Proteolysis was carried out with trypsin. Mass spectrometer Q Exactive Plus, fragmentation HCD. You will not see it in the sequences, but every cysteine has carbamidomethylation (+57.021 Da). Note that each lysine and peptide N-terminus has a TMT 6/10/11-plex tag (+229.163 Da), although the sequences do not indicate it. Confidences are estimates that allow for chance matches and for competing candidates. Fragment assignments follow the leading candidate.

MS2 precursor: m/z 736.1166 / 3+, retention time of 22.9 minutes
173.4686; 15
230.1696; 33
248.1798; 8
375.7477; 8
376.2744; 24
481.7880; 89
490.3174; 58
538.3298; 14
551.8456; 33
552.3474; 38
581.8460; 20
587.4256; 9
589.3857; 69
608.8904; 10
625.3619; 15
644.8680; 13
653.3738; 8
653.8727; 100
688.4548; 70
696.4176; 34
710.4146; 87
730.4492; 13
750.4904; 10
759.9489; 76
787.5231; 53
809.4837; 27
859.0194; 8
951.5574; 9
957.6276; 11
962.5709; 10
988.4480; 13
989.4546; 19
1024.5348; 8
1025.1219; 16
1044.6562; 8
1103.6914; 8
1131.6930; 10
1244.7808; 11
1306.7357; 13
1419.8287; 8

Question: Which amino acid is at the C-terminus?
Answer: K, lysine.

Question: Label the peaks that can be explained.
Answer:
230.1696	intact tag
375.7477	b2++
376.2744	y1
481.7880	b4++
490.3174	y2
538.3298	b5++
581.8460	b6++
587.4256	b1
589.3857	y3
625.3619	b7++
644.8680	b8-H2O++
653.8727	b8++
688.4548	y4
710.4146	b9++
750.4904	b2
759.9489	b10++
787.5231	y5
809.4837	b11++
859.0194	b12++
957.6276	y7
962.5709	b4
1044.6562	y8
1131.6930	y9
1244.7808	y10
1306.7357	b8
1419.8287	b9

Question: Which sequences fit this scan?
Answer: KYPDISSGIVVVNK [99%]

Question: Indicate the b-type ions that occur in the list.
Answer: b1, b2, b4, b5, b6, b7, b8, b9, b10, b11 and b12.

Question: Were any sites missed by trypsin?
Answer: 1: after K1.

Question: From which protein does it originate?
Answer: Asparaginase-like protein (CTHT_0019190, G0S305, Chaetomium thermophilum), residues 300 to 313.